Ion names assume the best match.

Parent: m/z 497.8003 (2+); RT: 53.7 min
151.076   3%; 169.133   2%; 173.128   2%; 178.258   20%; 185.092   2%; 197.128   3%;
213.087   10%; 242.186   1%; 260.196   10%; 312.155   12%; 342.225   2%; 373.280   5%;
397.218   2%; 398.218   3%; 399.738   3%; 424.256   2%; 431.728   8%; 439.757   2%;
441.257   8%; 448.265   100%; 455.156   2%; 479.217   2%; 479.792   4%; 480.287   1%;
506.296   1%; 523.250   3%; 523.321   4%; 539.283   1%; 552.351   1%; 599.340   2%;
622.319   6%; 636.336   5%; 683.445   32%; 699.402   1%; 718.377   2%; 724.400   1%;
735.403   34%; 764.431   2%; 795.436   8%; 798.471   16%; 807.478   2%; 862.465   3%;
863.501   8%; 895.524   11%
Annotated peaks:
169.133	a2
185.092	int. PD-28
197.128	b2
213.087	int. PD
242.186	y2-18
260.196	y2
312.155	b3
342.225	y6^2
373.280	y3
399.738	y7^2
424.256	int. PNVI
448.265	y8^2
523.250	b5
552.351	int. PNVIK
622.319	b6
636.336	int. PDPNVI
683.445	y6
718.377	b7-17
735.403	b7
798.471	y7
863.501	b8
895.524	y8
Top candidate: VPDPNVIKL - near certain
Mods: none
Formula: C46H79N11O13
Share of listed intensity explained: 76%
Bond coverage: 7 of 8
Observed mass: 993.586 Da
Apparently also in the isolation window: SIAEVVHQL, charge 2, m/z 498.28; its peaks: y3 397.218, b6 599.340, y6 724.400, y7 795.436

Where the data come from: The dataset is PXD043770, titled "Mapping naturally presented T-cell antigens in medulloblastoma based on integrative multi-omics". Species sampled: Homo sapiens. Recorded for this sample: material: brain tumor tissue; clinical group: medulloblastoma; extract: HLA class I immunoprecipitation (W6/32). No protease step here; the peptides were measured undigested. Instrument: Orbitrap Fusion Lumos, CID.